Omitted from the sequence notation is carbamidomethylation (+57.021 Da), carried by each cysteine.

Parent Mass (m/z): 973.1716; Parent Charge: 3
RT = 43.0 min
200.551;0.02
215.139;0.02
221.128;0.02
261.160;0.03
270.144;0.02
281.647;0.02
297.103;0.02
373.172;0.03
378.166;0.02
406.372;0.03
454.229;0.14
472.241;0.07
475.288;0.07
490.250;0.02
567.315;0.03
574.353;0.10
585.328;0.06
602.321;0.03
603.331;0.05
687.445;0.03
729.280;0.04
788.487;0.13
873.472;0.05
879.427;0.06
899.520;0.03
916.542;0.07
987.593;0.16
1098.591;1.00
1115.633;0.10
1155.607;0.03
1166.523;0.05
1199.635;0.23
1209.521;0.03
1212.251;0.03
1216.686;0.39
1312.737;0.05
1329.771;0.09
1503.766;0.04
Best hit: IFESQM[+15.9949]LNGEIEVVLTPQGTLAENLR (toss-up, 60%)
Fragment annotation:
ion	m/z
y10	1098.591
y11	1199.635
y8	873.472
y12	1312.737
b2	261.160
y5	602.321
LT internal	215.139

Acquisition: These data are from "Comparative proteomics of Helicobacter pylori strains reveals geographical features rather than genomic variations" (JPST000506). Recorded for this sample: organism: Helicobacter pylori. The protein sample was treated with trypsin for digestion.